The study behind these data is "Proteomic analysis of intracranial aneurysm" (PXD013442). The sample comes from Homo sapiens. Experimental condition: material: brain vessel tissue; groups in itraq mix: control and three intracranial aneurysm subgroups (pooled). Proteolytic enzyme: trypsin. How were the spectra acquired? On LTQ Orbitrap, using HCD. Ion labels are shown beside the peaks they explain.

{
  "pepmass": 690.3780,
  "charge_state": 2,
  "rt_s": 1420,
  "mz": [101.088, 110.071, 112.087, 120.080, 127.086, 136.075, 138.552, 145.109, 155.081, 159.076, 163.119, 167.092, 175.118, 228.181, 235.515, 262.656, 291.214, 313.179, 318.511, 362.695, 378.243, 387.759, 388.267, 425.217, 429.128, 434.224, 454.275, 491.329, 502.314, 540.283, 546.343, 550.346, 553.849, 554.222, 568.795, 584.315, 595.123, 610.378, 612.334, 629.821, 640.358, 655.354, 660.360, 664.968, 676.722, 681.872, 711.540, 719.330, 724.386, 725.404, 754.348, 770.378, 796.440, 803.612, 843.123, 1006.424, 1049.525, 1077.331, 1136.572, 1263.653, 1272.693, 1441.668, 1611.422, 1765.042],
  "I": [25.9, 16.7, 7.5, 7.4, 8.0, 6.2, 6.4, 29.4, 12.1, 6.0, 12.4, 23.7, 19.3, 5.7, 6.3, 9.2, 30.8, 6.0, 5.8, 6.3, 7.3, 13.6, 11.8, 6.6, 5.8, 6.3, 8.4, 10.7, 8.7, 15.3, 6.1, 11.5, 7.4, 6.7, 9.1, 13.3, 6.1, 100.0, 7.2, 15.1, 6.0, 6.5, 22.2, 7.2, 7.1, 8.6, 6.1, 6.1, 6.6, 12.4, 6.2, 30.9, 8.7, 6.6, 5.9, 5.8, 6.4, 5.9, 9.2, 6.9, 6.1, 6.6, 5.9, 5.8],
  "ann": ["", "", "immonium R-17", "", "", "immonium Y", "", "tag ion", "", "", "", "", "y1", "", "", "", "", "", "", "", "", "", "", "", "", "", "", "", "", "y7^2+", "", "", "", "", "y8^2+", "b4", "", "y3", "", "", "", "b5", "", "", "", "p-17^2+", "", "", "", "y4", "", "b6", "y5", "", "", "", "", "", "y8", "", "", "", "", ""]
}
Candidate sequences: {"[iTRAQ4plex]-VGPE[Carbamidomethyl]ADK[iTRAQ4plex]YR": "likely, 75%"}
Neutral mass: 1378.741 Da